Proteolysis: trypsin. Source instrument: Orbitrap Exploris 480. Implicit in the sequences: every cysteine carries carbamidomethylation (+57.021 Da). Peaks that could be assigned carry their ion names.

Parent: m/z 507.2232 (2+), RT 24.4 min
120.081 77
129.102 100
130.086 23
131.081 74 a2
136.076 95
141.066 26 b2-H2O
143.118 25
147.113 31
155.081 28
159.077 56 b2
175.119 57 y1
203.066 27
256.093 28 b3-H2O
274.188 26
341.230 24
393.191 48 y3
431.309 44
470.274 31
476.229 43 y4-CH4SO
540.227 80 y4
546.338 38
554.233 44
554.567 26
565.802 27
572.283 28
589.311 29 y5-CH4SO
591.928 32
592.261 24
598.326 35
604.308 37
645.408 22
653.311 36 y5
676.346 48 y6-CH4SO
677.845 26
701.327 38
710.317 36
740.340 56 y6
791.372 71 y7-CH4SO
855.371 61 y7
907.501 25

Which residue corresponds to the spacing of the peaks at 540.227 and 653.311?
Observed difference: 113.084. Matching residue: leucine or isoleucine (L/I). Residue mass: 113.084.

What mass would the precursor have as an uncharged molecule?
First m/z − 1.00728, then × 2: 1012.432 Da.

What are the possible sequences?
ASDSLM[+15.9949]SMR
Confidence: 95%
Could also be: ASDSLMSM[+15.9949]R, probability 5%
Positional isomers that this scan does not fully resolve.
Probably mixed in: QAIDNADFVDKRK (3+, m/z 507.27): 147.11 (y1) | 431.31 (y3) | 546.34 (y4) | 645.41 (y5) | 907.50 (y7)